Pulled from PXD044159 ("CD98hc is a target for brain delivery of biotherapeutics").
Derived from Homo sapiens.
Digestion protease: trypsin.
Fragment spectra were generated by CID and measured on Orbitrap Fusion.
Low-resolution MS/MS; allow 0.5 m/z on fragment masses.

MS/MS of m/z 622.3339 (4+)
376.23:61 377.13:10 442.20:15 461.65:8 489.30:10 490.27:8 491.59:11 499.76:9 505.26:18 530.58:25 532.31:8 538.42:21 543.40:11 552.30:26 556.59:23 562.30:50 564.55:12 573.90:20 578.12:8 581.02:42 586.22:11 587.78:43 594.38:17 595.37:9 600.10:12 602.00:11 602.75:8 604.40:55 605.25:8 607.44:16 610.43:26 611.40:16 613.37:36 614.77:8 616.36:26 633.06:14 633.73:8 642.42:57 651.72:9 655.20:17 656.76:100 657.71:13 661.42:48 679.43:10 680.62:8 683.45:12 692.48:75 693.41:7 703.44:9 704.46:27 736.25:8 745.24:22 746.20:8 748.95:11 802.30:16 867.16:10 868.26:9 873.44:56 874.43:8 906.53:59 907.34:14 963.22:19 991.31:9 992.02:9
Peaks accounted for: y1 at 376.23, y2 at 505.26, y3 at 562.30, y10(2+) at 656.76, y11(2+) at 692.48, y12(2+) at 748.95, b10(2+) at 552.30, b11(2+) at 587.78, b12(2+) at 616.36, b15(2+) at 802.30, b16(3+) at 581.02, b17(2+) at 906.53, b18(2+) at 963.22, b18(3+) at 642.42, b19(3+) at 661.42, y1 iso1 at 377.13
Best candidate: FEHSLGVGYLAGC(cam)LVHALGEK(tmt)
Conf.: 0.99
Formula: C110[13C]4H177N28[15N]O31S | Precursor error: +3.0 ppm | Backbone bonds with an ion: 10 of 20 | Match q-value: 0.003 | Protein match: Deoxynucleoside triphosphate triphosphohydrolase SAMHD1 (SAMHD1, Q9Y3Z3) | Protein positions: 165-185 | Observed mass: 2485.306 Da